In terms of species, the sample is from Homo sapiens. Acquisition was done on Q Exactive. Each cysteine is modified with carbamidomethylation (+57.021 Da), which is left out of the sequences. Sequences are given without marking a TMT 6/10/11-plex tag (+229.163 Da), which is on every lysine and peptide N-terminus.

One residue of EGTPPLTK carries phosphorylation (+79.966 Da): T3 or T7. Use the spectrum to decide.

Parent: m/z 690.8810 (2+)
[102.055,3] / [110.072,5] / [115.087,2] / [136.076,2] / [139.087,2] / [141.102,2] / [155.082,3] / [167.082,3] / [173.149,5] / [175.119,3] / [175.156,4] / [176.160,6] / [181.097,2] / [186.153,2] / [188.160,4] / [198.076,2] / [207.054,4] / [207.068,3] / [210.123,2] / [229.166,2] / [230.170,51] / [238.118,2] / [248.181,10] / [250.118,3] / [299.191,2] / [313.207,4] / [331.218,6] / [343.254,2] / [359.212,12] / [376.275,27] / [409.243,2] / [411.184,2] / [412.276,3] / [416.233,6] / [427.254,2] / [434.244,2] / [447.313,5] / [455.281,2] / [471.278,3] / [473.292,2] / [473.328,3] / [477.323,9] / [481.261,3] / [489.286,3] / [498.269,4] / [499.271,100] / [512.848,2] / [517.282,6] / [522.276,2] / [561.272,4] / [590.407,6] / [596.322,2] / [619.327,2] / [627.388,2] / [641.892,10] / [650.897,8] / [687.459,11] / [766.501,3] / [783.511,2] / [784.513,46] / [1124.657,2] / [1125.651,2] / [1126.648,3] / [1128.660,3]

The site is T3, that is, EGT[+79.9663]PPLTK. For y2 at 477.323, y4 at 687.459 and y5 at 784.513, T3 gives a match and placement on T7 gives none.

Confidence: 99%
Fragment matches:
immonium E	102.06
cleaved tag	230.17
a1	331.22
b1	359.21
y1	376.28
internal PPLT	409.24
b2	416.23
y2	477.32
b3-H3PO4	499.27
y3	590.41
b4-H3PO4	596.32
prec-H3PO4 2+	641.89
y4	687.46
y5-H2O	766.50
y5	784.51